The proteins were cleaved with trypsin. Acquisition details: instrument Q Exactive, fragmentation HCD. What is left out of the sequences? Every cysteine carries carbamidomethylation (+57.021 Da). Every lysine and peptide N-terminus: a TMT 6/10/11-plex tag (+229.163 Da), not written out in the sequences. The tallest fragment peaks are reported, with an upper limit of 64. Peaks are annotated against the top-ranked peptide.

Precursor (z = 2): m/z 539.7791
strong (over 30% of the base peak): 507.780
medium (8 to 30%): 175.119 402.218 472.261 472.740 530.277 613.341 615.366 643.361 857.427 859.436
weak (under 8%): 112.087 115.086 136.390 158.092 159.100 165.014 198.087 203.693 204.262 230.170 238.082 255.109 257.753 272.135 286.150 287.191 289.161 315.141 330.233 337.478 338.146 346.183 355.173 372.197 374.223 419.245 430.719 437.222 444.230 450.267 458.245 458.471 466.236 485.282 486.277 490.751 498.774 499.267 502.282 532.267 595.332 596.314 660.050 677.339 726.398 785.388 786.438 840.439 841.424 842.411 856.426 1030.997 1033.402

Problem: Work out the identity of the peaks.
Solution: y1 (175.119); y2 (289.161); y5 (677.339); b1 (287.191); b2 (402.218); b3 (530.277); b4 (643.361); y1-NH3 (158.092); y2-NH3 (272.135); y3-CH4SO (372.197); y4-CH4SO (485.282); y5-CH4SO (613.341); b5-CH4SO (726.398); b6-CH4SO (840.439); a2 (374.223); a3 (502.282); a4 (615.366); prec-CH4SO²⁺ (507.780); immonium R-NH3 (112.087); cleaved tag (230.170)

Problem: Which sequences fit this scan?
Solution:
- GDQLM[Oxidation]NR, probability 0.99

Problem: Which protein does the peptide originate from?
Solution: Vascular cell adhesion protein 1 (Vcam1, P29533), residues 155 to 161 (other genes whose proteins hold it: 1).

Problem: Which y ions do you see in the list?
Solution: y1, y2 and y5.

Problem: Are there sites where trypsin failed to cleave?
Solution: Zero missed sites.